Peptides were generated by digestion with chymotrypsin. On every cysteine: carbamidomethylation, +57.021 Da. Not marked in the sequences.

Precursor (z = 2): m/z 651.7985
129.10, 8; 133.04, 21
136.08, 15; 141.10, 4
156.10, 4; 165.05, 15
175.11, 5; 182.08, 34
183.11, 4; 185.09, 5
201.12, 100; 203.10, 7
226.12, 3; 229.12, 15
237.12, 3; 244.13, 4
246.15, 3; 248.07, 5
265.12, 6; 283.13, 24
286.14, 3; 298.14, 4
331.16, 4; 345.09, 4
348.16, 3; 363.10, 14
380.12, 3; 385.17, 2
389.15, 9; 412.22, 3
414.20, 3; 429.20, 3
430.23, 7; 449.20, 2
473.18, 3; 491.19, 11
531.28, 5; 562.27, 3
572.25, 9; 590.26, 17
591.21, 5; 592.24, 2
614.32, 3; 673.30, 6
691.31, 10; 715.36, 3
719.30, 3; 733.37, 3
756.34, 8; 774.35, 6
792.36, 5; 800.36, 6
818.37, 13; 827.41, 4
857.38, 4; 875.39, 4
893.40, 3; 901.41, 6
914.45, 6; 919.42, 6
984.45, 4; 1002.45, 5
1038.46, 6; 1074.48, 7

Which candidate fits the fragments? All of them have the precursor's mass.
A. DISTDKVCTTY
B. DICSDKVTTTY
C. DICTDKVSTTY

(B)

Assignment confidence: 99%
Fragment matches: imm. C(cam) 133.04, imm. Y 136.08, TT-28 internal 175.11, y1 182.08, TT-18 internal 185.09, a2 201.12, TT internal 203.10, b2 229.12, DK internal 244.13, CS internal 248.07, y2-18 265.12, y2 283.13, SDK internal 331.16, CSD-18 internal 345.09, CSD internal 363.10, b3 389.15, SDKV internal 430.23, CSDK internal 491.19, b5 591.21, a6 691.31, b6 719.30, b7-18 800.36, b7 818.37, y7 827.41, b8-18 901.41, y8 914.45, b8 919.42, b9-18 1002.45, y9 1074.48